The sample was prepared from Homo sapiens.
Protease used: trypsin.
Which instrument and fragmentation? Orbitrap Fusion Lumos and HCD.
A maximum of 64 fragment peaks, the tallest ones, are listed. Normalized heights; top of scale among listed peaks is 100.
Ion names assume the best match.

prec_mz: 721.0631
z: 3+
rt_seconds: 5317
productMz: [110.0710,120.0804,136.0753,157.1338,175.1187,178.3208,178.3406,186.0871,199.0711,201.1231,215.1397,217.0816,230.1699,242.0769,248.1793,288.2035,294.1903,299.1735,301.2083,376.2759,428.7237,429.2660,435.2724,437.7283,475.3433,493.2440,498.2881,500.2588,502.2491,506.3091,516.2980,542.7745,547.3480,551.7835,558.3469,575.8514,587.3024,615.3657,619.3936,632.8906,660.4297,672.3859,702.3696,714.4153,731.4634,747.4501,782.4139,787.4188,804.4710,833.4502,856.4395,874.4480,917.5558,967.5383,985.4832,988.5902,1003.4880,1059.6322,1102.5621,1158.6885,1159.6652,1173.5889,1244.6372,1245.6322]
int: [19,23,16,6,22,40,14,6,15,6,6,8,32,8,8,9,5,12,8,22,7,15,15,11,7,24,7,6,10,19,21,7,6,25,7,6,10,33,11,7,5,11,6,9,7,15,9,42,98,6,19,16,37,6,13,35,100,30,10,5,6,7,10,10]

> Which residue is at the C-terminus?
Arginine, i.e. R.

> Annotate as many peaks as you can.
[(120.08, "immonium F"), (175.12, "y1"), (186.09, "int GQ"), (199.07, "int SE-H2O"), (217.08, "int SE"), (230.17, "whole tag"), (288.20, "y2"), (299.17, "int IGQ"), (301.21, "b1"), (429.27, "b2"), (435.27, "y3"), (498.29, "b3-H2O"), (506.31, "y4"), (516.30, "b3"), (615.37, "b4"), (619.39, "y5"), (672.39, "b5"), (747.45, "y6"), (787.42, "b6"), (804.47, "y7"), (856.44, "b7-H2O"), (874.45, "b7"), (917.56, "y8"), (985.48, "b8-H2O"), (988.59, "y9"), (1003.49, "b8"), (1059.63, "y10"), (1102.56, "b9"), (1158.69, "y11"), (1173.59, "b10"), (1244.64, "b11"), (1245.63, "b11 M+1")]

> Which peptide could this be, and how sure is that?
1. [TMT6plex]-AQSVGDSEVAAIGQLAFLR, 99%

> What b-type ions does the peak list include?
b1, b2, b3, b4, b5, b6, b7, b8, b9, b10 and b11.

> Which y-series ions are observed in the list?
y1, y2, y3, y4, y5, y6, y7, y8, y9, y10 and y11.

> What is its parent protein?
F-box/LRR-repeat protein 18 (FBXL18, Q96ME1), residues 516 to 534.

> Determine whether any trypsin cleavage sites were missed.
No site was missed.